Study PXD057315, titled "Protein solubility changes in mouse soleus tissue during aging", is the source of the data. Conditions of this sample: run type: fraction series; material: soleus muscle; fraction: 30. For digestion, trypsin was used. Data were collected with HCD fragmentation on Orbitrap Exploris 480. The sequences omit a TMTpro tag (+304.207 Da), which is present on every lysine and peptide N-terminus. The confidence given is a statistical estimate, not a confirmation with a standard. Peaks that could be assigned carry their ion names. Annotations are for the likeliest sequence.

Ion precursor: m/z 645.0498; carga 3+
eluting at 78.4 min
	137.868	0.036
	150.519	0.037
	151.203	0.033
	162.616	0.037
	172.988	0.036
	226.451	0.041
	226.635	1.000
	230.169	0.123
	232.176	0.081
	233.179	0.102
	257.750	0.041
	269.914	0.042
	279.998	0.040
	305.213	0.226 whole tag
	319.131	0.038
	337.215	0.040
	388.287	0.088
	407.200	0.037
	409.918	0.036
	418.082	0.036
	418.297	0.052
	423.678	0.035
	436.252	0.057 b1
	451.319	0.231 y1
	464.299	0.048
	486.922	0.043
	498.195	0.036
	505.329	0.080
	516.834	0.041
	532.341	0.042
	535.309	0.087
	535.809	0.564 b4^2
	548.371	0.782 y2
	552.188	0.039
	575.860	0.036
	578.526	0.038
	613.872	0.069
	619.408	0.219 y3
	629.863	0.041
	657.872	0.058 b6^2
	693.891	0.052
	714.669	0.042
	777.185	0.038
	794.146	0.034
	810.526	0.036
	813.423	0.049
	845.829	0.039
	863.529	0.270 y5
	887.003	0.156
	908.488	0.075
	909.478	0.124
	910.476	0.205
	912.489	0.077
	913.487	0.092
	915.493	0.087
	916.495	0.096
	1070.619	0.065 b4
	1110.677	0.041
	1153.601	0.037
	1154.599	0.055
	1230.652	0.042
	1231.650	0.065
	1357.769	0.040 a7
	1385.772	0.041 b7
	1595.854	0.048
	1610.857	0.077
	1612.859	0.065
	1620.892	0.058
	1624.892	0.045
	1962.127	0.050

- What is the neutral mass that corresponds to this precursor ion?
  The value is 1932.128 Da, the product of (m/z − 1.00728) and 3.

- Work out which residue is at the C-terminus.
  Lysine (K).

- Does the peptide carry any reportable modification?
  Nope.

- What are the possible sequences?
  1) MKSDPFAPK	95%

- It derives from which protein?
  Thyroid hormone receptor-associated protein 3 (Thrap3, Q569Z6), residues 385 to 393.